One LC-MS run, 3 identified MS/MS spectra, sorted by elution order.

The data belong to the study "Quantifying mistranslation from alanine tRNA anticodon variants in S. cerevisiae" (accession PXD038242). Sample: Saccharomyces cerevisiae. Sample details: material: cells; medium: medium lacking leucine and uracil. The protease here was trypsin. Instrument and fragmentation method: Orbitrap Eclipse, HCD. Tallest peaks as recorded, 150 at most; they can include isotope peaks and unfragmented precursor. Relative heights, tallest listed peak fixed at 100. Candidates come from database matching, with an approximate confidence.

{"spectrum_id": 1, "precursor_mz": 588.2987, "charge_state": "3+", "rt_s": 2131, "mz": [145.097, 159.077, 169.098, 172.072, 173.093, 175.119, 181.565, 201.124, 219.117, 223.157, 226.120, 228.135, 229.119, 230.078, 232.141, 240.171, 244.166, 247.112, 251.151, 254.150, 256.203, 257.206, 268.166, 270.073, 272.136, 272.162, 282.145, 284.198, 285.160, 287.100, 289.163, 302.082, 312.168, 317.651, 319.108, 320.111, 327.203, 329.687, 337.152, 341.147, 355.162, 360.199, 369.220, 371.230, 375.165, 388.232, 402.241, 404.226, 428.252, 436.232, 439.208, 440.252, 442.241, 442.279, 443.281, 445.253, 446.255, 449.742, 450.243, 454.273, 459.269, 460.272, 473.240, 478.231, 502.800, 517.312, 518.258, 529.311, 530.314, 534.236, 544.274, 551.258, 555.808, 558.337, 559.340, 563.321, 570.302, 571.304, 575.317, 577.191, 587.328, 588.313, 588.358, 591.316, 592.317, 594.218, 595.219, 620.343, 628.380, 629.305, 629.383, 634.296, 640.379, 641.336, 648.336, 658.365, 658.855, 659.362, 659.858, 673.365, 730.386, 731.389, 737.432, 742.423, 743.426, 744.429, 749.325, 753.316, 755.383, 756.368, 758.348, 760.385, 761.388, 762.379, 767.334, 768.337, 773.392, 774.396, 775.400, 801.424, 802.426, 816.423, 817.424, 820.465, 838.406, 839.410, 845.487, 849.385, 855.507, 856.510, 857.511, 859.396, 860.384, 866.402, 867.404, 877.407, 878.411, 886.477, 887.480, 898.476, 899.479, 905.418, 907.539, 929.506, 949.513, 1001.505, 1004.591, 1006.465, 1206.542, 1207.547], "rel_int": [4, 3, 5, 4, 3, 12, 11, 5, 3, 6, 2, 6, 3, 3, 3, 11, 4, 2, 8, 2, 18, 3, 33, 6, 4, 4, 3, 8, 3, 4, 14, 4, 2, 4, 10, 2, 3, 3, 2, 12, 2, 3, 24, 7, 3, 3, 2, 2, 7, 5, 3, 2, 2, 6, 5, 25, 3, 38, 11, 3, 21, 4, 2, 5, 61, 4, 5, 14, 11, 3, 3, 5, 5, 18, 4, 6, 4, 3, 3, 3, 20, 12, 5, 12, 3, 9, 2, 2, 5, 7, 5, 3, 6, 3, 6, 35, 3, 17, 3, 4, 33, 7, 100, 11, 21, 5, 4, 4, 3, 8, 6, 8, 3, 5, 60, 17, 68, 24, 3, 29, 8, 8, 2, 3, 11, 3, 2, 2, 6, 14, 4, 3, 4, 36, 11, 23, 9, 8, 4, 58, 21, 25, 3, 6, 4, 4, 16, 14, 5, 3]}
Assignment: K(ac)ISGYGNDLDAQK(ac)NR [85%]; alternatively anything else [15%]
Intensity explained: 23%; Measured neutral mass: 1761.874 Da
Annotated peaks:
ion	m/z
y1+	175.119
a2+	256.203
a2+ 13C	257.206
y2-NH3+	272.136
b2+	284.198
internal GND	287.100
y2+	289.163
y5++	329.687
b3+	371.230
b4+	428.252
b8++	439.208
y3-NH3+	442.241
y3+	459.269
y3+ 13C	460.272
a5+	563.321
y4-NH3+	570.302
y4-NH3+ 13C	571.304
b5+	591.316
b5+ 13C	592.317
a6+	620.343
y5-NH3+	641.336
b6+	648.336
y5+	658.365
y6-H2O+	755.383
y6-NH3+	756.368
b7+	762.379
y6+	773.392
y6+ 13C	774.396
y6+ 13C2	775.400
b8-H2O+	859.396
b8-NH3+	860.384
b8+	877.407
b8+ 13C	878.411
y7+	886.477
y7+ 13C	887.480
y8+	1001.505

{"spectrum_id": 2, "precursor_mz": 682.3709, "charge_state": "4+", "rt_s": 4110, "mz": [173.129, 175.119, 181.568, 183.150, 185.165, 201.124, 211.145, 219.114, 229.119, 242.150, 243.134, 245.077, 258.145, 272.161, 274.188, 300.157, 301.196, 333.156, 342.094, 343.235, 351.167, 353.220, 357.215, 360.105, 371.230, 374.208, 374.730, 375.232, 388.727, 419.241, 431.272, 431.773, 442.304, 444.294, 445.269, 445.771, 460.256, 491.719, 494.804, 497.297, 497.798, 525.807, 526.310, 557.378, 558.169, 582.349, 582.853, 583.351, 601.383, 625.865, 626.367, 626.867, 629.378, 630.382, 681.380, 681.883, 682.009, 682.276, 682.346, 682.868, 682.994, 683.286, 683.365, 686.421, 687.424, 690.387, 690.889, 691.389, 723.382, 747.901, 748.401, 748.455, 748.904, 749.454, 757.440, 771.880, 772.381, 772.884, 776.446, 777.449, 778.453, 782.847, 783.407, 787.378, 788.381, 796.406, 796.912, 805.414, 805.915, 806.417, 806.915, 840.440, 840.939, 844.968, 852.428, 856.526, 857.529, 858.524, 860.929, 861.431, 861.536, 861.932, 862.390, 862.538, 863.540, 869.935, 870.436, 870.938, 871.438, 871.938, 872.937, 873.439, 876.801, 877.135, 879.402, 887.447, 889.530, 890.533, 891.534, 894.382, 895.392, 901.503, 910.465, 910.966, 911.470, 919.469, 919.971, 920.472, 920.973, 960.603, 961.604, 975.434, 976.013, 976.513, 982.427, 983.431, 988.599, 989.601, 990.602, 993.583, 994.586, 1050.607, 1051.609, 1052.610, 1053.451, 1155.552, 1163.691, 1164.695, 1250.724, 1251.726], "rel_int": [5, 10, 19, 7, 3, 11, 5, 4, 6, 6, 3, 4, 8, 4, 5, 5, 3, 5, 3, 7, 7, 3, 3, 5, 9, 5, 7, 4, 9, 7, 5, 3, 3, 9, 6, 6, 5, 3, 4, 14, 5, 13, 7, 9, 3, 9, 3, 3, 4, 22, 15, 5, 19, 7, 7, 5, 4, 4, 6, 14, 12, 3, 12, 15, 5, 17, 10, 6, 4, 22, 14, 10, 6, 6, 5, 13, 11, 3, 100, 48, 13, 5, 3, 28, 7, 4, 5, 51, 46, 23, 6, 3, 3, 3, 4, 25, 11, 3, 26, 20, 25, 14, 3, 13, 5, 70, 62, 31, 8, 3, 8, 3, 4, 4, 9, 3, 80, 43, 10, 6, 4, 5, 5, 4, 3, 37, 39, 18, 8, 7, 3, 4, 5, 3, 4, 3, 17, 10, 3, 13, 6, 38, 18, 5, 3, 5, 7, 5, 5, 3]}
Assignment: VYRPLFIVEDDESLGHK(ac)ELK(ac)VR [90%]
Intensity explained: 80%; Measured neutral mass: 2725.454 Da
Annotated peaks:
ion	m/z
internal SL-CO	173.129
y1+	175.119
internal PL-CO	183.150
internal SL	201.124
internal PL	211.145
internal VE	229.119
internal EL	243.134
internal ED	245.077
internal SLG	258.145
internal K(ac)E-CO	272.161
y2+	274.188
internal K(ac)E	300.157
internal EDD-H2O	342.094
internal EDD	360.105
b6++	388.727
b3+	419.241
y3+	444.294
b7++	445.269
b7++ 13C	445.771
b8++	494.804
y7++	497.297
y7++ 13C	497.798
y8++	525.807
y8++ 13C	526.310
y4+	557.378
y9++	582.349
y9++ 13C	582.853
y9++ 13C2	583.351
a5+	601.383
y10++	625.865
y10++ 13C	626.367
y10++ 13C2	626.867
b5+	629.378
b5+ 13C	630.382
y5+	686.421
y5+ 13C	687.424
y11++	690.387
y11++ 13C	690.889
y11++ 13C2	691.389
y12++	747.901
y12++ 13C	748.401
a6+	748.455
y12++ 13C2	748.904
a6+ 13C	749.454
b6+	776.446
b6+ 13C	777.449
b6+ 13C2	778.453
y13-H2O++	796.406
y13-H2O++ 13C	796.912
y13++	805.414
y13++ 13C	805.915
y13++ 13C2	806.417
y13++ 13C3	806.915
y6+	856.526
y6+ 13C	857.529
y14-H2O++	860.929
y14-H2O++ 13C	861.431
a7+	861.536
y14-H2O++ 13C2	861.932
a7+ 13C	862.538
a7+ 13C2	863.540
y14++	869.935
y14++ 13C	870.436
y14++ 13C2	870.938
y14++ 13C3	871.438
b7+	889.530
b7+ 13C	890.533
b7+ 13C2	891.534
y15-H2O++	910.465
y15-H2O++ 13C	910.966
y15-H2O++ 13C2	911.470
y15++	919.469
y15++ 13C	919.971
y15++ 13C2	920.472
y15++ 13C3	920.973
a8+	960.603
a8+ 13C	961.604
y16++	976.013
y16++ 13C	976.513
b8+	988.599
b8+ 13C	989.601
b8+ 13C2	990.602
y7+	993.583
y7+ 13C	994.586
y8+	1050.607
y8+ 13C	1051.609
y8+ 13C2	1052.610
y9+	1163.691
y9+ 13C	1164.695
y10+	1250.724
y10+ 13C	1251.726

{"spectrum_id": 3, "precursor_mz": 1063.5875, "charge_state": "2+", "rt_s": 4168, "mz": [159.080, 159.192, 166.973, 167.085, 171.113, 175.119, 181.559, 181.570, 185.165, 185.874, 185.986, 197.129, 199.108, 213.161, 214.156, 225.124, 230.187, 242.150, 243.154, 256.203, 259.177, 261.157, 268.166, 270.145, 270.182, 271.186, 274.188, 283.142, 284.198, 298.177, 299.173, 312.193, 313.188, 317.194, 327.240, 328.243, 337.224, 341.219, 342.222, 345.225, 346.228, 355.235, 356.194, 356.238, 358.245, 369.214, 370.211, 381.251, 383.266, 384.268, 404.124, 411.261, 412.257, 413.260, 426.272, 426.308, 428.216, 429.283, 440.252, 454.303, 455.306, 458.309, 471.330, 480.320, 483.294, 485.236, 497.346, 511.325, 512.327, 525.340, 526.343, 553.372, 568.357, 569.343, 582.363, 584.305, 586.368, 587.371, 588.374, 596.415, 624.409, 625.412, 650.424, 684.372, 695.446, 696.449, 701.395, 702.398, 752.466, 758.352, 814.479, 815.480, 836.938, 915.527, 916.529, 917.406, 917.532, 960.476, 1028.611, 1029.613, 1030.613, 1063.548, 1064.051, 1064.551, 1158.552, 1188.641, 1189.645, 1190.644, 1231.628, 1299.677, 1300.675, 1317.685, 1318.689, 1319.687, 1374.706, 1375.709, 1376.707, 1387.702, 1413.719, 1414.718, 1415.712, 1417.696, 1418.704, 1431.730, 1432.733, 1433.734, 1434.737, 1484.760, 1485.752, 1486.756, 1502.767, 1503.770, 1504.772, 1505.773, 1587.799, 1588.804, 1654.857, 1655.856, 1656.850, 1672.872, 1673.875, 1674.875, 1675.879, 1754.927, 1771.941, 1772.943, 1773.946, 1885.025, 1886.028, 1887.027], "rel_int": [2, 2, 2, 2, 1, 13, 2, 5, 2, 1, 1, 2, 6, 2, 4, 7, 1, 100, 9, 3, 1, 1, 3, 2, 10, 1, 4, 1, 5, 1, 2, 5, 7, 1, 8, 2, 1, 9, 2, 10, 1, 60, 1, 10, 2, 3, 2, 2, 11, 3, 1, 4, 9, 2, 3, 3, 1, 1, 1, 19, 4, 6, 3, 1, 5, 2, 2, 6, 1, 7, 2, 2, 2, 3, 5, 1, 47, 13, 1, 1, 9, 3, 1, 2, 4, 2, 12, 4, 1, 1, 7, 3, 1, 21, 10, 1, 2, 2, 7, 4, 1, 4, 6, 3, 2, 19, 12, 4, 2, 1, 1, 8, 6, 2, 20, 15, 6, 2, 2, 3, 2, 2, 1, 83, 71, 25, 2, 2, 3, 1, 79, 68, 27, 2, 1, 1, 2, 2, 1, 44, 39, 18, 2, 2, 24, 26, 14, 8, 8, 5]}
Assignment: AK(ac)IVK(ac)AGGEC(cam)ITLDQLAVR [90%]
Intensity explained: 90%; Measured neutral mass: 2125.160 Da
Annotated peaks:
ion	m/z
internal AV	171.113
y1+	175.119
internal IV-CO	185.165
internal IV	213.161
a2+	214.156
b2-NH3+	225.124
b2+	242.150
b2+ 13C	243.154
internal K(ac)I-CO	256.203
internal VK(ac)	270.182
internal VK(ac) 13C	271.186
y2+	274.188
internal K(ac)I	284.198
internal K(ac)AG	299.173
internal QLA	313.188
a3+	327.240
a3+ 13C	328.243
b3-H2O+	337.224
internal VK(ac)A	341.219
internal VK(ac)A 13C	342.222
y3+	345.225
y3+ 13C	346.228
b3+	355.235
internal K(ac)AGG	356.194
b3+ 13C	356.238
internal K(ac)IV	383.266
internal K(ac)IV 13C	384.268
internal GGEC(cam)	404.124
internal QLAV	412.257
internal QLAV 13C	413.260
a4+	426.308
internal DQLA	428.216
b4+	454.303
b4+ 13C	455.306
y4+	458.309
internal K(ac)IVK(ac)	553.372
y5-NH3+	569.343
y5+	586.368
y5+ 13C	587.371
y5+ 13C2	588.374
a5+	596.415
b5+	624.409
b5+ 13C	625.412
y6-NH3+	684.372
b6+	695.446
b6+ 13C	696.449
y6+	701.395
y6+ 13C	702.398
b7+	752.466
y7+	814.479
y7+ 13C	815.480
y15++	836.938
y8+	915.527
y8+ 13C	916.529
y8+ 13C2	917.532
y9+	1028.611
y9+ 13C	1029.613
y9+ 13C2	1030.613
y10+	1188.641
y10+ 13C	1189.645
y10+ 13C2	1190.644
y11-H2O+	1299.677
y11-H2O+ 13C	1300.675
y11+	1317.685
y11+ 13C	1318.689
y11+ 13C2	1319.687
y12+	1374.706
y12+ 13C	1375.709
y12+ 13C2	1376.707
y13-H2O+	1413.719
y13-H2O+ 13C	1414.718
y13-H2O+ 13C2	1415.712
y13+	1431.730
y13+ 13C	1432.733
y13+ 13C2	1433.734
y13+ 13C3	1434.737
y14-H2O+	1484.760
y14-NH3+	1485.752
y14-NH3+ 13C	1486.756
y14+	1502.767
y14+ 13C	1503.770
y14+ 13C2	1504.772
y14+ 13C3	1505.773
y15-H2O+	1654.857
y15-NH3+	1655.856
y15-NH3+ 13C	1656.850
y15+	1672.872
y15+ 13C	1673.875
y15+ 13C2	1674.875
y15+ 13C3	1675.879
y16-NH3+	1754.927
y16+	1771.941
y16+ 13C	1772.943
y16+ 13C2	1773.946
y17+	1885.025
y17+ 13C	1886.028
y17+ 13C2	1887.027